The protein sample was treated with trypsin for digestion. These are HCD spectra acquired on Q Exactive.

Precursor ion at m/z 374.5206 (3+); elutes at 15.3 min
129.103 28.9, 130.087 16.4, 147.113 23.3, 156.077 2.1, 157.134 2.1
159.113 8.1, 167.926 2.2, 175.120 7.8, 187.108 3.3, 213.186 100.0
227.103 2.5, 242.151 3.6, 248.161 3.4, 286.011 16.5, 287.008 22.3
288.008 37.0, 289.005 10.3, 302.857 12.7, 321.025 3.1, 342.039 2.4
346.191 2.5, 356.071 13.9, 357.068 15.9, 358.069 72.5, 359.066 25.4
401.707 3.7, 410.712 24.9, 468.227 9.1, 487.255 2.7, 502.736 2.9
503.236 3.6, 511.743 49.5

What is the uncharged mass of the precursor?
Mass (neutral) 1120.540 Da, computed as (m/z − 1.00728) × 3.

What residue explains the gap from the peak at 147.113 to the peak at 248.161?
Observed difference: 101.048. Matching residue: threonine (T). Residue mass: 101.048.

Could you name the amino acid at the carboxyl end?
K, lysine.

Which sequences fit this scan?
1) VSDEREGTTK (prob. 0.99)

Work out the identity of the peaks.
[(147.113, "y1"), (248.161, "y2"), (346.191, "y6^2"), (410.712, "y7^2"), (468.227, "y8^2"), (511.743, "y9^2"), (187.108, "b2"), (129.103, "y1-H2O"), (130.087, "y1-NH3"), (401.707, "y7-H2O^2"), (502.736, "y9-H2O^2"), (159.113, "a2"), (503.236, "y9-H2O^2 M+1")]